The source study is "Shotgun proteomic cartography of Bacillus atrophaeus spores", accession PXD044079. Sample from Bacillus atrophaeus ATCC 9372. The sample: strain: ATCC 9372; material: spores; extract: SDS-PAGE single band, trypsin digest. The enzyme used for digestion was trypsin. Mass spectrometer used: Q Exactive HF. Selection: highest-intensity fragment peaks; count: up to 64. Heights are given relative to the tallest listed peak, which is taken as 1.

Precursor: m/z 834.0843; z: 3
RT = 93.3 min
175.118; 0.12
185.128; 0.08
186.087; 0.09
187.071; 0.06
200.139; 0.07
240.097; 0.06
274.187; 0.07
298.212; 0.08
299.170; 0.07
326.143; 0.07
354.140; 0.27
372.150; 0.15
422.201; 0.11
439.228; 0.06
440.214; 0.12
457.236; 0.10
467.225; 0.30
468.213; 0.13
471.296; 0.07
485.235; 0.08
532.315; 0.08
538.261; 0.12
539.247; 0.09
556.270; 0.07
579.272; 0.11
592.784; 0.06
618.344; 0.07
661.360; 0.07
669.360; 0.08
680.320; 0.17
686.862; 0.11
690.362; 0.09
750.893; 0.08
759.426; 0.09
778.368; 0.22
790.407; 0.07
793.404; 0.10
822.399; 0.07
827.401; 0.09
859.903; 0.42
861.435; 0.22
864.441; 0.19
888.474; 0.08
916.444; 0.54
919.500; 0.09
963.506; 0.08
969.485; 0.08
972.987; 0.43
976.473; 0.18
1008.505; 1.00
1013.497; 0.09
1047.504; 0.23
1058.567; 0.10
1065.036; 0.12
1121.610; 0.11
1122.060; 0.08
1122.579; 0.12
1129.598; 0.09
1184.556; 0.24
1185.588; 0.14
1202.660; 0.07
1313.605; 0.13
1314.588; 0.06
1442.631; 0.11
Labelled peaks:
175.118,y1 +R
532.315,y4 +TKQ
661.360,y5 +E
790.407,y6 +E
861.435,y7 +A
976.473,y8 +D
1047.504,y9 +A
1184.556,y10 +H
592.784,y10^2
1313.605,y11 +E
1442.631,y12 +E
778.368,y13^2 +L
859.903,y14^2 +Y
916.444,y15^2 +L
972.987,y16^2 +I
1008.505,y17^2 +A
1065.036,y18^2 +I
1122.060,y19^2 +N
187.071,b2 +EG
372.150,b4 +AN
485.235,b5 +I
556.270,b6 +A
669.360,b7 +I
1058.567,b10 +LYL
240.097,b3-18
354.140,b4-18
467.225,b5-18
468.213,b5-17
538.261,b6-18
539.247,b6-17
457.236,a5
185.128,internal-IA
186.087,internal-AN
298.212,internal-IAI
299.170,internal-ANI
Leading candidate: EGANIAILYLEEHADAEETKQR (prob. 0.99)
Elemental formula: C107H170N30O39 | Theoretical neutral mass: 2499.2241 Da | Backbone bonds with an ion: 18 of 21 | Measured neutral mass: 2499.231 Da | Residues the ladder does not order: E1-G2, T19-Q21